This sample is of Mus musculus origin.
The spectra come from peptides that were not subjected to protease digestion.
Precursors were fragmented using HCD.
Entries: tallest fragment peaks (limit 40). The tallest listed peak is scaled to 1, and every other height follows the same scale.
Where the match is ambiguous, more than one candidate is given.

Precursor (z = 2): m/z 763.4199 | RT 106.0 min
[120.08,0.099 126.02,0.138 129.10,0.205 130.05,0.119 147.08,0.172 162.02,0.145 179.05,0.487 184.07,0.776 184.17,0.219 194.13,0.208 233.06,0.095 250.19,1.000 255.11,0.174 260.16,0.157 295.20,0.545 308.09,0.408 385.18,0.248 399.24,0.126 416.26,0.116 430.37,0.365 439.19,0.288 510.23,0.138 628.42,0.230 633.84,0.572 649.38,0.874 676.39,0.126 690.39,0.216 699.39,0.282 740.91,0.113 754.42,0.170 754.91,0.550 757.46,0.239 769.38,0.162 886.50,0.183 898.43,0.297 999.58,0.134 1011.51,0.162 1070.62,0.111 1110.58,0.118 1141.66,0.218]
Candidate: (ac)-ADRAALEELVRLQ
Confidence: 0.99
Modified residues: acetylation on the N-terminus
Calculated mass: 1524.8260 Da
Mass error: -0.5 ppm
Matched intensity: 51%
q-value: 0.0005
Source protein: Histidine--tRNA ligase, cytoplasmic (Hars1, Q61035)
Measured neutral mass: 1524.825 Da
Matched peaks:
[120.08,0.099 [?] 126.02,0.138 [?] 129.10,0.205 [?] 130.05,0.119 [y1-NH3] 147.08,0.172 [y1] 162.02,0.145 [?] 179.05,0.487 [?] 184.07,0.776 [?] 184.17,0.219 [?] 194.13,0.208 [?] 233.06,0.095 [?] 250.19,1.000 [?] 255.11,0.174 [?] 260.16,0.157 [y2] 295.20,0.545 [?] 308.09,0.408 [?] 385.18,0.248 [b3] 399.24,0.126 [y3-NH3] 416.26,0.116 [y3] 430.37,0.365 [?] 439.19,0.288 [b4-NH3] 510.23,0.138 [b5-NH3] 628.42,0.230 [y5] 633.84,0.572 [b11++] 649.38,0.874 [y11++] 676.39,0.126 [?] 690.39,0.216 [b12++] 699.39,0.282 [?] 740.91,0.113 [?] 754.42,0.170 [prec-H2O++] 754.91,0.550 [prec-NH3++] 757.46,0.239 [y6] 769.38,0.162 [b7] 886.50,0.183 [y7] 898.43,0.297 [b8] 999.58,0.134 [y8] 1011.51,0.162 [b9] 1070.62,0.111 [y9] 1110.58,0.118 [b10] 1141.66,0.218 [y10]]